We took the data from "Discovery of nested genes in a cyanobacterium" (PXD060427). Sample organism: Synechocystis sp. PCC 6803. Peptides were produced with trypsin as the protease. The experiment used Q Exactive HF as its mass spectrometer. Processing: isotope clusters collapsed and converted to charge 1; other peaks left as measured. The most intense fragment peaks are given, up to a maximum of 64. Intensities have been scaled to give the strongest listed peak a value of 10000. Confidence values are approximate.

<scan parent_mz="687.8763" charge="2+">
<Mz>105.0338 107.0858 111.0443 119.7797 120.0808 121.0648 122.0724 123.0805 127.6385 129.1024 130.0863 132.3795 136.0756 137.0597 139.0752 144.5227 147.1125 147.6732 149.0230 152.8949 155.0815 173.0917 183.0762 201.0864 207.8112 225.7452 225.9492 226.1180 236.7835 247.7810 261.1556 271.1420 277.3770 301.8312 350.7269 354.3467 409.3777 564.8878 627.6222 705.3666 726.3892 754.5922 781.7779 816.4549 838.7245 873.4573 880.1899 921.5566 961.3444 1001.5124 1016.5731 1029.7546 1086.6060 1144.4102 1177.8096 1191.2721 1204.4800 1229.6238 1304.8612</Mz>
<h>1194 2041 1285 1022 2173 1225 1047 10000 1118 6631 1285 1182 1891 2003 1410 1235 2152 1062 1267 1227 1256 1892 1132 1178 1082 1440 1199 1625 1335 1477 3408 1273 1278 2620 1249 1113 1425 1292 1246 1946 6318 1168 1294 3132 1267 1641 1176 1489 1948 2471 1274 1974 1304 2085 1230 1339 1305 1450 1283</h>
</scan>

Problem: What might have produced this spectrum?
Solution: LRLNNDFQLNK
Probability: 99%

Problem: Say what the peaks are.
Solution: 120.0808 Imm-F, 129.1024 y_1-H2O, 130.0863 y_1-NH3, 147.1125 y_1, 261.1556 y_2, 726.3892 b_6, 873.4573 b_7, 1001.5124 b_8